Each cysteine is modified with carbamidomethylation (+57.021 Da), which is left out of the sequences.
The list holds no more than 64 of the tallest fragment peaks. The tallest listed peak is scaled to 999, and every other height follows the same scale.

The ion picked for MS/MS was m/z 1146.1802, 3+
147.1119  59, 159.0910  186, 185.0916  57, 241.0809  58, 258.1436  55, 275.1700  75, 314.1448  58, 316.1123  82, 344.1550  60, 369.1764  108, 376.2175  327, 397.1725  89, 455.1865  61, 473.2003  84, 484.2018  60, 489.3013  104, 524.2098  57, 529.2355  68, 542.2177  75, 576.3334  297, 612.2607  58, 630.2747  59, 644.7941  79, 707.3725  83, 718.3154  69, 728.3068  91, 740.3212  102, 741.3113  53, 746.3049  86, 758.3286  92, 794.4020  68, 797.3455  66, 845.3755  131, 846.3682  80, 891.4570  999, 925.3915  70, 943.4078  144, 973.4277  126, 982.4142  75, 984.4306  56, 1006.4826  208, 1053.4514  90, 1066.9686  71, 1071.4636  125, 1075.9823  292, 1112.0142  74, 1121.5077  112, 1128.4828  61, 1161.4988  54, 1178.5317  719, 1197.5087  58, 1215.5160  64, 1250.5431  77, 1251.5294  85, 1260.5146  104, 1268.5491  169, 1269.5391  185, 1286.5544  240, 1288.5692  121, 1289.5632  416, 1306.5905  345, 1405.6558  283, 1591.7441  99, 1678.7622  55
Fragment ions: 147.1119 (y1 +K), 275.1700 (y2 +Q), 376.2175 (y3 +T), 489.3013 (y4 +L), 576.3334 (y5 +S), 707.3725 (y6 +M), 794.4020 (y7 +S), 891.4570 (y8 +P), 1006.4826 (y9 +D), 1121.5077 (y10 +D), 1178.5317 (y11 +G), 1306.5905 (y12 +Q), 1405.6558 (y13 +V), 1591.7441 (y14 +W), 1678.7622 (y15 +S), 1075.9823 (y21(2+)), 316.1123 (b3 +EEG), 630.2747 (b6 +VSQ), 758.3286 (b7 +Q), 943.4078 (b9 +GQ), 1071.4636 (b11 +GA), 1128.4828 (b12 +G), 1215.5160 (b13 +S), 1286.5544 (b14 +A), 258.1436 (y2-NH3), 1161.4988 (y11-NH3), 1288.5692 (y12-H2O), 1289.5632 (y12-NH3), 644.7941 (y12-H2O(2+)), 1066.9686 (y21-H2O(2+)), 241.0809 (b2-H2O), 397.1725 (b4-H2O), 484.2018 (b5-H2O), 612.2607 (b6-H2O), 740.3212 (b7-H2O), 797.3455 (b8-H2O), 925.3915 (b9-H2O), 982.4142 (b10-H2O), 1053.4514 (b11-H2O), 1197.5087 (b13-H2O), 1268.5491 (b14-H2O), 1269.5391 (b14-NH3), 185.0916 (int PS), 314.1448 (int QQG), 344.1550 (int SQQ), 473.2003 (int PSGSGS), 159.0910 (imm(W))
Best match: EEGVSQQGQGAGSAPSGSGSSWVQGDDPSMSLTQK (0.99)
Mods: none
Intensity explained: 84%
Bond coverage: 23 of 34

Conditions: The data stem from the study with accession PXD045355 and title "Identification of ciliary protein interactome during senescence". The sample analysed here came from Homo sapiens. Sample conditions: strain: RPTEC/TERT1; material: renal proximal tubular epithelial cells; genotype: APEX2 only; extract: streptavidin enrichment of biotinylated proteins. The proteins underwent trypsin digestion. Data acquired on Q Exactive.